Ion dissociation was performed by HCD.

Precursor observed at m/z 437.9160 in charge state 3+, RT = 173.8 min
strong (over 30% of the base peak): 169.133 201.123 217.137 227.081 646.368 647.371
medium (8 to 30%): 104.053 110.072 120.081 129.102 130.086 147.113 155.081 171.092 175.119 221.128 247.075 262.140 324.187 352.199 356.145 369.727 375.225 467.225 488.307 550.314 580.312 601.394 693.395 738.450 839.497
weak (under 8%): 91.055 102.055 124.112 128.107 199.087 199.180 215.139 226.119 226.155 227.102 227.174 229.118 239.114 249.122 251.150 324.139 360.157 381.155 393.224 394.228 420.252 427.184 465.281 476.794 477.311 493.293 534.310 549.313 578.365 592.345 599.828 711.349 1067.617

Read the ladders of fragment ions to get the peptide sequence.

The neutral mass of the precursor (m/z 437.9160, 3+) is 1310.726 Da.

Start at 19.018 (water plus a proton) and follow the y series from the C-terminus:
y1 147.113: +128.095 = K
y2 262.140: +115.027 = D
y3 375.225: +113.085 = L/I
y4 488.307: +113.082 = L/I
y5 601.394: +113.087 = L/I
y6 738.450: +137.056 = H
y7 839.497: +101.047 = T
y9 1067.617: +228.120 = tentatively D + L/I, or E + V, order unknown
Step from the last y ion to MH+: 244.12 = tentatively F + P, or L/I + M, order unknown

b series, read from the N-terminus, beginning at a proton (1.007):
b? 360.157: +359.150 = a gap (residues unknown)
b? 711.349: +351.192 = a gap (residues unknown)

Joining the ladders at b 360.157 and y 1067.617: 115.03 = D
Joining the ladders at b 360.157 and y 839.497: 113.09 = L/I

Reading, N- to C-terminus: [244.12]DLTHLLLDK (unresolved stretches are given as masses). Read L as L or I.

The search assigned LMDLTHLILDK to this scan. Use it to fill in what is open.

LM weighs 244.125, for the gap of 244.12.
Its calculated mass is 1310.727 Da, and the precursor gives 1310.726.

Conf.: secure
Annotated peaks: 217.137 [a2]; 147.113 [y1]; 130.086 [y1-NH3]; 129.102 [y1-H2O]; 262.140 [y2]; 110.072 [immonium H]; 104.053 [immonium M]; 601.394 [y5]; 738.450 [y6]; 375.225 [y3]; 839.497 [y7]; 488.307 [y4]; 352.199 [LTH internal]; 369.727 [y6^2]; 467.225 [DLTH internal]; 534.310 [y9^2]; 420.252 [y7^2]; 711.349 [b6]; 465.281 [LTHL internal]; 360.157 [b3]; 476.794 [y8^2]; 1067.617 [y9]; 599.828 [y10^2]